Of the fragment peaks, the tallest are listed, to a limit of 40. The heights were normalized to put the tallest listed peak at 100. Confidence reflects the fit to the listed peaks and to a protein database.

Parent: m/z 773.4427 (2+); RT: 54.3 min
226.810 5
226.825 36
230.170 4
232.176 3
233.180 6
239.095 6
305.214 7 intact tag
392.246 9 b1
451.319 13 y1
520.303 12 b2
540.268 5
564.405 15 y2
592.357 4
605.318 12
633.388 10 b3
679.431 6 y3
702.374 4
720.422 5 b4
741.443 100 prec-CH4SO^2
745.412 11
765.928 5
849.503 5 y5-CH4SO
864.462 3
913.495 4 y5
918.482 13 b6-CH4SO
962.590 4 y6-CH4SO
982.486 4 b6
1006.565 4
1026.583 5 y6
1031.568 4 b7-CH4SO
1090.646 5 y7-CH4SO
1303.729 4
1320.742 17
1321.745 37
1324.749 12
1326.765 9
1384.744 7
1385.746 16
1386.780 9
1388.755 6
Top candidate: [+304.2071]-SQLSM[+15.9949]DLK[+304.2071]
Conf.: 99%
Mods: a TMTpro tag on the N-terminus, oxidation on M5 and a TMTpro tag on K8; Elemental formula: C54[13C]14H118N12[15N]4O21S; Calculated mass: 1544.8729 Da; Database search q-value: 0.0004; Protein's organism: Bdellovibrio bacteriovorus; Observed mass: 1544.871 Da

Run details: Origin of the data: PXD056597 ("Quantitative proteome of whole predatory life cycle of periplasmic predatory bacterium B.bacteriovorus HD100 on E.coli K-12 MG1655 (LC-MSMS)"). Taxonomy: Bdellovibrio bacteriovorus HD100. Experimental condition: strain: HD100 and K-12 MG1655; material: cell pellet; genotype: wild type; medium: Ca/HEPES buffer. Cleaved with trypsin. Data acquired on Orbitrap Fusion Lumos.